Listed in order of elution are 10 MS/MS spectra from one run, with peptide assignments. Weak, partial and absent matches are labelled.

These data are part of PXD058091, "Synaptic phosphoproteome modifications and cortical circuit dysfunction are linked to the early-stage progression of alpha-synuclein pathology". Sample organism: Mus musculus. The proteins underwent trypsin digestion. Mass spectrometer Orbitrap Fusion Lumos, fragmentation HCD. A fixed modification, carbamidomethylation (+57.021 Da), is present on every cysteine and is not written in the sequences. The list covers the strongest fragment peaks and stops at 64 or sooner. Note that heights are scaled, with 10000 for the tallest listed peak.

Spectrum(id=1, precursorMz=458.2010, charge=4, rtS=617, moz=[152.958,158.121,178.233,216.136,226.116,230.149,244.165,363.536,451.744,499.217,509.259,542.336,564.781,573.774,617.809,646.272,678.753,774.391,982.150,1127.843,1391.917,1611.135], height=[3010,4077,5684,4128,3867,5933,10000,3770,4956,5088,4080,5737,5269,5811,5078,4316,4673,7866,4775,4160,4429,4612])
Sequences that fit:
- KADS(ph)DSEDKGEESKPK (0.80)
- KADSDS(ph)EDKGEESKPK (0.10)
The peaks do not settle the modification site.
Peaks accounted for under the best match:
244.165 y2
230.149 y4++
774.391 y7
451.744 y8++
509.259 y9++
573.774 y10++
564.781 y10-H2O++
499.217 b5-H3PO4

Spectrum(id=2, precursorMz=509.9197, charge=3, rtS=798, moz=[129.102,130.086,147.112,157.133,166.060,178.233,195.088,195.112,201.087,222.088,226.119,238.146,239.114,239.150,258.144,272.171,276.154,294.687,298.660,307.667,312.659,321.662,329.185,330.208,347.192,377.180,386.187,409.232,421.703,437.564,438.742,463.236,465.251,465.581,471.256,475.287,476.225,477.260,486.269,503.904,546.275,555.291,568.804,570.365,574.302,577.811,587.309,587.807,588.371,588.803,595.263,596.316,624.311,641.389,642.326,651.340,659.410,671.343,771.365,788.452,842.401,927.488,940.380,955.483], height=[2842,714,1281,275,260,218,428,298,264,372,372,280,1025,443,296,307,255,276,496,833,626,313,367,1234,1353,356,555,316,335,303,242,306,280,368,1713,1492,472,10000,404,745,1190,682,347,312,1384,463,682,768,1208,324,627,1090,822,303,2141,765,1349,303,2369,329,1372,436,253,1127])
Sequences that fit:
- VRTES(ph)SEALKAEK (0.70)
- VRTESS(ph)EALKAEK (0.30)
The peaks do not settle the modification site.
Peaks accounted for under the best match:
147.112 y1
276.154 y2
347.192 y3
475.287 y4
238.146 y4++
588.371 y5
294.687 y5++
659.410 y6
330.208 y6++
788.452 y7
486.269 b4
940.380 b8
129.102 y1-H2O
130.086 y1-NH3
258.144 y2-H2O
329.185 y3-H2O
570.365 y5-H2O
641.389 y6-H2O
587.807 y11-H3PO4++
239.150 b2-NH3
555.291 b5-H3PO4
642.326 b6-H3PO4
321.662 b6-H3PO4++
771.365 b7-H3PO4
386.187 b7-H3PO4++
842.401 b8-H3PO4
421.703 b8-H3PO4++
955.483 b9-H3PO4
577.811 b11-H3PO4++
477.260 parent-H3PO4+++
201.087 EA internal

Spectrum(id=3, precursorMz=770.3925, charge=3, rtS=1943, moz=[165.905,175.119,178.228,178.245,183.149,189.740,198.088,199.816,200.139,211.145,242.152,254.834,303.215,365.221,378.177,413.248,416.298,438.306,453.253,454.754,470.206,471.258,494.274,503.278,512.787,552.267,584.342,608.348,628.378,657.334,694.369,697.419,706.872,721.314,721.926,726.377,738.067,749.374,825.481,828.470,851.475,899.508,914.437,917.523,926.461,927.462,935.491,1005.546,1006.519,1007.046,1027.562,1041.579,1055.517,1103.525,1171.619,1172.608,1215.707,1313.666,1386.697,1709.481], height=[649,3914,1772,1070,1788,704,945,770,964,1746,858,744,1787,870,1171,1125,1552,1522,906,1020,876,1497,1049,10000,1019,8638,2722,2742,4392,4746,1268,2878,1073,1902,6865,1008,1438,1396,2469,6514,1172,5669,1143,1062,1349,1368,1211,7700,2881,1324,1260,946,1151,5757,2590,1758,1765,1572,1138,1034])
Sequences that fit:
- KAAAELLQSQGSQAGGS(ph)QTLKR (0.80)
- KAAAELLQSQGSQAGGSQT(ph)LKR (0.20)
The peaks do not settle the modification site.
Peaks accounted for under the best match:
175.119 y1
303.215 y2
416.298 y3
926.461 y8
1055.517 y20++
200.139 b2
471.258 b5
584.342 b6
697.419 b7
825.481 b8
413.248 b8++
749.374 b16++
628.378 y5-NH3
828.470 y8-H3PO4
899.508 y9-H3PO4
1027.562 y10-H3PO4
1171.619 y12-H3PO4
1386.697 y14-H3PO4
935.491 y18-H3PO4++
1006.519 y20-H3PO4++
453.253 b5-H2O
927.462 y8 13C

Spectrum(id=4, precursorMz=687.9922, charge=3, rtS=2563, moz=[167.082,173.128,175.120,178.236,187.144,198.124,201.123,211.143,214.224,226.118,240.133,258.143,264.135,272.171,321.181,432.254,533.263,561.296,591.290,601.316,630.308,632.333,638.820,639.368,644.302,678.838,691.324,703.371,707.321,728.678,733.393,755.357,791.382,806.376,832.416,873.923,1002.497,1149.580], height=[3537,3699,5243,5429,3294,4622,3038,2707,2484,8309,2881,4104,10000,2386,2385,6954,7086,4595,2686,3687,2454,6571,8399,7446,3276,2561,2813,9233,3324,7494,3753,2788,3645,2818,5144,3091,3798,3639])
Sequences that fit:
- SLS(ph)VQHVPSSQEAAEGSIR (0.70)
- S(ph)LSVQHVPSSQEAAEGSIR (0.10)
- SLSVQHVPS(ph)SQEAAEGSIR (0.05)
The peaks do not settle the modification site.
Peaks accounted for under the best match:
175.120 y1
432.254 y4
561.296 y5
632.333 y6
703.371 y7
832.416 y8
201.123 b2
733.393 b7-H3PO4
173.128 a2
240.133 GSI-H2O internal
258.143 GSI internal

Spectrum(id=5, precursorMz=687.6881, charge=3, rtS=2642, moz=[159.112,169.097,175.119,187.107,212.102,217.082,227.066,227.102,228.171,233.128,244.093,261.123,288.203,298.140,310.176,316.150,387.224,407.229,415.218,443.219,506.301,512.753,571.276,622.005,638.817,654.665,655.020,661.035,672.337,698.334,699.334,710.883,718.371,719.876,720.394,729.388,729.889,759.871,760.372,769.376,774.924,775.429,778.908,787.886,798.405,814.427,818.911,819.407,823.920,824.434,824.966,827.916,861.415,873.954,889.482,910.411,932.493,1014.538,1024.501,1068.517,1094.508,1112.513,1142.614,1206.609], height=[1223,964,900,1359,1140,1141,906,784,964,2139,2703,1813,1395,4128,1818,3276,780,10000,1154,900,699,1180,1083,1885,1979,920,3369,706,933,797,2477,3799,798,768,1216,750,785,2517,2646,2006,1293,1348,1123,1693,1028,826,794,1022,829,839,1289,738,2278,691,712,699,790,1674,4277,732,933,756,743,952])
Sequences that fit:
- VSEVKPTYRNS(ph)ITVPYK (0.55)
- VSEVKPT(ph)YRNSITVPYK (0.25)
- VSEVKPTYRNSIT(ph)VPYK (0.15)
The peaks do not settle the modification site.
Peaks accounted for under the best match:
310.176 y2
407.229 y3
506.301 y4
759.871 y12++
823.920 y13++
654.665 y16+++
187.107 b2
316.150 b3
415.218 b4
827.916 b14++
710.883 y12-H3PO4++
774.924 y13-H3PO4++
932.493 y16-H3PO4++
169.097 b2-H2O
298.140 b3-H2O
729.388 b13-H3PO4++
769.376 b13-H2O++
818.911 b14-H2O++
819.407 b14-NH3++
159.112 a2
387.224 a4
655.020 parent-H3PO4+++
217.082 SE internal
228.171 VK internal
233.128 PY-CO internal
261.123 PY internal
729.889 b13-H3PO4++ 13C
760.372 y12++ 13C
775.429 y13-H3PO4++ 13C

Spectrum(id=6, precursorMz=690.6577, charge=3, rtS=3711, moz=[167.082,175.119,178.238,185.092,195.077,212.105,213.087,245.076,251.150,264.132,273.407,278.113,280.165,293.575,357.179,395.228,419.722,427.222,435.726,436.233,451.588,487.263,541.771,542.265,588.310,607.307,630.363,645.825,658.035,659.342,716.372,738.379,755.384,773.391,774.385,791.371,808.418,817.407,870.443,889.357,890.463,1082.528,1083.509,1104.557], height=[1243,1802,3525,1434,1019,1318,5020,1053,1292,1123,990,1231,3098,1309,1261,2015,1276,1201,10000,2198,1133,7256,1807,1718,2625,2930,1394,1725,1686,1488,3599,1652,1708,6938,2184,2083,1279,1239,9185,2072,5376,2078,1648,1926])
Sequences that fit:
- ESPLS(ph)PPTVPDPGGATPGSAR (0.60)
- ES(ph)PLSPPTVPDPGGATPGSAR (0.25)
- ESPLSPPT(ph)VPDPGGATPGSAR (0.15)
The peaks do not settle the modification site.
Peaks accounted for under the best match:
175.119 y1
487.263 y5
588.310 y6
659.342 y7
716.372 y8
773.391 y9
870.443 y10
435.726 y10++
1082.528 y12
541.771 y12++
427.222 b4
889.357 b8
755.384 y9-H2O
890.463 b9-H3PO4
167.082 SP-H2O internal
185.092 SP internal
212.105 PGG internal
213.087 PD internal
395.228 PPTV internal
607.307 PPTVPD internal

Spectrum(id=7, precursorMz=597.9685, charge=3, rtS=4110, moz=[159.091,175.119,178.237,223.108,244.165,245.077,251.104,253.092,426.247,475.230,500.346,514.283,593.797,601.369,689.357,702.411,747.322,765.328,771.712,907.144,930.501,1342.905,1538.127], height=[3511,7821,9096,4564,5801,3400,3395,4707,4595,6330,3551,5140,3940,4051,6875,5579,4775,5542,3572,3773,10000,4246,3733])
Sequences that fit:
- RS(ph)TVPSGPPMTAILER (0.45)
- RST(ph)VPSGPPMTAILER (0.40)
The peaks do not settle the modification site.
Peaks accounted for under the best match:
175.119 y1
601.369 y5
702.411 y6
930.501 y8
514.283 y9++
765.328 b7
426.247 b4-H3PO4
747.322 b7-H2O

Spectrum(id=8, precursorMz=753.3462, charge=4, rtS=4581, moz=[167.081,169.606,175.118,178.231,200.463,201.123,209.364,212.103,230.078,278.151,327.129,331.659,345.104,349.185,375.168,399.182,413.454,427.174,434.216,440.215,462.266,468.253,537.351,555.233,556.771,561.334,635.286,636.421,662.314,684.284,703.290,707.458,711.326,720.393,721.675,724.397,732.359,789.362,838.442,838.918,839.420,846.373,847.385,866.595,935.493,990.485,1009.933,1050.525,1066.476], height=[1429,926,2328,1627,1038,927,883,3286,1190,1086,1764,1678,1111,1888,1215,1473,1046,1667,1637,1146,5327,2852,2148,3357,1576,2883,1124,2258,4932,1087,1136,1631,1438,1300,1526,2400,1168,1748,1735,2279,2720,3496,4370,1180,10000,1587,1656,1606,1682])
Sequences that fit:
- GRIPIVAQNSEEES(ph)PLS(ph)PVGQPMGMAR (0.60)
- GRIPIVAQNS(ph)EEESPLS(ph)PVGQPMGMAR (0.25)
The peaks do not settle the modification site.
Peaks accounted for under the best match:
175.118 y1
434.216 y4
662.314 y6
331.659 y6++
847.385 y8
537.351 b5
636.421 b6
707.458 b7
556.771 y11-H3PO4++

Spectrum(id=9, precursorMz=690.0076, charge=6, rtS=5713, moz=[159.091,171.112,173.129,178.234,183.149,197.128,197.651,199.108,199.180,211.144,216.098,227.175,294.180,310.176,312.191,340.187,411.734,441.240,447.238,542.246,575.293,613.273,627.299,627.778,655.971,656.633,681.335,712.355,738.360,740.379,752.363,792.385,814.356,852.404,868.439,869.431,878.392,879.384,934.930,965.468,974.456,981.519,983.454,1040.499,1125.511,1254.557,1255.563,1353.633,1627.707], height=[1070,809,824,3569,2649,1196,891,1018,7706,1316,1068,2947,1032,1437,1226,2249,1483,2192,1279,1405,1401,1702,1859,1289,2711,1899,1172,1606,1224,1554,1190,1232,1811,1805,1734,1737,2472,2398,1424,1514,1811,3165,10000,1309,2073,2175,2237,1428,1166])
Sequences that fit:
- IIPTLEEGLQLPS(ph)PTATSQLPLESDAVECLNYQHYK (0.55)
- IIPTLEEGLQLPSPTATS(ph)QLPLESDAVECLNYQHYK (0.10)
- IIPT(ph)LEEGLQLPSPTATSQLPLESDAVECLNYQHYK (0.10)
- IIPTLEEGLQLPSPT(ph)ATSQLPLESDAVECLNYQHYK (0.05)
The peaks do not settle the modification site.
Peaks accounted for under the best match:
310.176 y2
447.238 y3
575.293 y4
738.360 y5
852.404 y6
965.468 y7
1125.511 y8
1254.557 y9
627.778 y9++
1353.633 y10
878.392 y14++
934.930 y15++
983.454 y16++
655.971 y16+++
227.175 b2
974.456 y16-H2O++
199.180 a2
171.112 GL internal
183.149 IP-CO internal
199.108 PT internal
211.144 IP internal
216.098 SQ internal
294.180 IPT-H2O internal
312.191 IPT internal
340.187 PLE internal
542.246 PLESD internal
627.299 PTLEEG internal
1255.563 y9 13C

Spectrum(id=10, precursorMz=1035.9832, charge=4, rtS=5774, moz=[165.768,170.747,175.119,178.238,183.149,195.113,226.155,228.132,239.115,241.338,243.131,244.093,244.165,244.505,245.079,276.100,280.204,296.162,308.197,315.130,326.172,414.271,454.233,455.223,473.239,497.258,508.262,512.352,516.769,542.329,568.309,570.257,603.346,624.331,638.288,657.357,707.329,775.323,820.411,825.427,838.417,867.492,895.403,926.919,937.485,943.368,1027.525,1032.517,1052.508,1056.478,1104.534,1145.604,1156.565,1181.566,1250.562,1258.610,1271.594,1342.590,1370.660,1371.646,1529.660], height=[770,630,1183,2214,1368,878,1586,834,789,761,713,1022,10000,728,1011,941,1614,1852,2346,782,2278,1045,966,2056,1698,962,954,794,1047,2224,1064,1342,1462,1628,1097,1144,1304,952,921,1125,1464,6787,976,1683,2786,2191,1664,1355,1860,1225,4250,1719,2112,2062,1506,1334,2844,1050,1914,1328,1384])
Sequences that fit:
- ASNSLISGLS(ph)QDEEDPPLPPTPMNSLVDECPLDQGLPK (0.40)
- ASNS(ph)LISGLSQDEEDPPLPPTPMNSLVDECPLDQGLPK (0.20)
- ASNSLIS(ph)GLSQDEEDPPLPPTPMNSLVDECPLDQGLPK (0.20)
- AS(ph)NSLISGLSQDEEDPPLPPTPMNSLVDECPLDQGLPK (0.10)
The peaks do not settle the modification site.
Peaks accounted for under the best match:
244.165 y2
414.271 y4
542.329 y5
657.357 y6
867.492 y8
1027.525 y9
1156.565 y10
1271.594 y11
1370.660 y12
1104.534 y20++
473.239 b5
226.155 y2-H2O
1371.646 y25-NH3++
455.223 b5-H2O
568.309 b6-H2O
296.162 PPT internal
308.197 PPL internal
326.172 PLD internal
603.346 PPLPPT internal
624.331 PLDQGL internal